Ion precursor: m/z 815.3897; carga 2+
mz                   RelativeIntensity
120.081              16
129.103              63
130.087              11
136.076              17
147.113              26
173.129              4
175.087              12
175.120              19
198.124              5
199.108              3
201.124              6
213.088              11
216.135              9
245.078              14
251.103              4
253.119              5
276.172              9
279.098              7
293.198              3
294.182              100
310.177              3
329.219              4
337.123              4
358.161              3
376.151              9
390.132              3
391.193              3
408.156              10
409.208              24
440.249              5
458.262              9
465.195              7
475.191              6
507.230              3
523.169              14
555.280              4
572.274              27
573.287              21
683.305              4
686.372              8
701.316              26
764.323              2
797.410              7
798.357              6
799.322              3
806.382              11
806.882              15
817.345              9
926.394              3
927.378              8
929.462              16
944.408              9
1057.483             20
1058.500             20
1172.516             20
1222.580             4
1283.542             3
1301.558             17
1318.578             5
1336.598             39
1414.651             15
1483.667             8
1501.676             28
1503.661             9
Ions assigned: y1 +K at 147.11, y2 +F at 294.18, y3 +D at 409.21, y4 +Y at 572.27, y5 +E at 701.32, y7 +QD at 944.41, y8 +L at 1057.48, y9 +D at 1172.52, y10 +E at 1301.56, y11 +L at 1414.65, y12 +S at 1501.68, b2 +KS at 216.14, b3 +L at 329.22, b4 +E at 458.26, b5 +D at 573.29, b6 +L at 686.37, b8 +QD at 929.46, b9 +E at 1058.50, b11 +YD at 1336.60, b12 +F at 1483.67, y1-H2O at 129.10, y1-NH3 at 130.09, y2-H2O at 276.17, y5-H2O at 683.31, y6-NH3 at 799.32, y7-H2O at 926.39, y7-NH3 at 927.38, y10-H2O at 1283.54, b2-H2O at 198.12, b2-NH3 at 199.11, b4-H2O at 440.25, b5-H2O at 555.28, b7-NH3 at 797.41, b11-H2O at 1318.58, precursor-H2O^2+ at 806.38, precursor-NH3^2+ at 806.88, int. SL-CO at 173.13, int. SL at 201.12, int. ED at 245.08, int. YD-CO at 251.10, int. YD at 279.10, int. LED at 358.16, int. DEYD at 523.17, imm. F at 120.08, imm. Y at 136.08
Call: KSLEDLQDEYDFK (secure, 99%)
Modifications: none | Mass error: +4.8 ppm | Explained intensity: 84% | Backbone bonds with an ion: 11 of 12 | Precursor neutral mass: 1628.765 Da | Residues whose order the peaks leave open: Q7-D8

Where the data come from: Sample species: Homo sapiens. Fragment ions were generated by HCD.